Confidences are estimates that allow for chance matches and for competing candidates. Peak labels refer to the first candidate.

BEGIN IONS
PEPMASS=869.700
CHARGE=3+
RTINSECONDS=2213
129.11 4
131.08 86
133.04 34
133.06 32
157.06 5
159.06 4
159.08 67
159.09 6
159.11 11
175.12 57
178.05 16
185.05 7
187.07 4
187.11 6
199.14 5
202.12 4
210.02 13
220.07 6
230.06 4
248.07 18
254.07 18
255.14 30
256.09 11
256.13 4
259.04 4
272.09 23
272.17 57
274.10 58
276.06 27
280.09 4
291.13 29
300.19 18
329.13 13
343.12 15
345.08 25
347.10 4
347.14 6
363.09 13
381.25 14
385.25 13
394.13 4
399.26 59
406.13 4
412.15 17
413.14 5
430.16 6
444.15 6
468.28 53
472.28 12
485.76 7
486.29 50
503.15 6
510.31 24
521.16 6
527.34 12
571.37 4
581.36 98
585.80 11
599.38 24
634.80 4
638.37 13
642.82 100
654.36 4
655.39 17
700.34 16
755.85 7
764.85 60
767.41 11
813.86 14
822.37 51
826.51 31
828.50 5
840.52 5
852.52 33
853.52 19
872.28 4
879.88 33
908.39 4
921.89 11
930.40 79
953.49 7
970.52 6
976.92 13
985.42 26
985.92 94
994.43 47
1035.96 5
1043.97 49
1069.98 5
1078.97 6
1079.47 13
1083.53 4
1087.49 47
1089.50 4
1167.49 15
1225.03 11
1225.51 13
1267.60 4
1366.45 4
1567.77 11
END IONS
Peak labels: 175.12 [y1 +R], 527.34 [y4 +PVR], 655.39 [y5 +Q], 970.52 [y7 +WE], 485.76 [y7++], 585.80 [y9++ +AE], 642.82 [y10++ +N], 700.34 [y11++ +D], 764.85 [y12++ +E], 822.37 [y13++ +D], 879.88 [y14++ +D], 930.40 [y15++ +T], 994.43 [y16++ +Q], 1043.97 [y17++ +V], 1087.49 [y18++ +S], 1167.49 [y19++ +C(+57.02)], 159.08 [b2 +SA], 274.10 [b3 +D], 521.16 [b5 +C(+57.02)S], 510.31 [y4-NH3], 638.37 [y5-NH3], 767.41 [y6-NH3], 953.49 [y7-NH3], 1267.60 [y10-NH3], 755.85 [y12-H2O++], 813.86 [y13-NH3++], 921.89 [y15-NH3++], 985.42 [y16-H2O++], 985.92 [y16-NH3++], 1078.97 [y18-NH3++], 256.09 [b3-H2O], 503.15 [b5-H2O], 131.08 [a2], 159.11 [internal SV-CO], 187.07 [internal AD], 187.11 [internal SV], 220.07 [internal C(+57.02)S-CO], 230.06 [internal C(+57.02)S-H2O], 248.07 [internal C(+57.02)S], 276.06 [internal DC(+57.02)], 329.13 [internal C(+57.02)SV-H2O], 345.08 [internal DC(+57.02)S-H2O], 347.10 [internal ADC(+57.02)], 347.14 [internal C(+57.02)SV], 363.09 [internal DC(+57.02)S], 430.16 [internal EDNA], 129.11 [R immonium], 133.04 [C(cam) immonium], 159.09 [W immonium], 1079.47 [y18-NH3++ 13C]
Call: SADC(+57.02)SVQTDDEDNAEWEQPVRR (99%)
PTMs: carbamidomethylation on C4 | Monoisotopic mass: 2606.0939 Da | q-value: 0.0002 | Observed mass: 2606.078 Da | Order not shown by the fragments: S1-A2, A14-E15, W16-E17, P19-R21

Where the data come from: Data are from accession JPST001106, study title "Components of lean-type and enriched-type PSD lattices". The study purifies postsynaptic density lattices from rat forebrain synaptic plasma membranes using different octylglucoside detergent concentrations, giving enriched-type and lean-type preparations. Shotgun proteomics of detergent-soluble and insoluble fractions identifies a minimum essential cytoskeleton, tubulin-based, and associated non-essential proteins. The sample: organism: Rattus norvegicus. Protease for the digest: trypsin. Mass spectrometer Q Exactive, fragmentation HCD.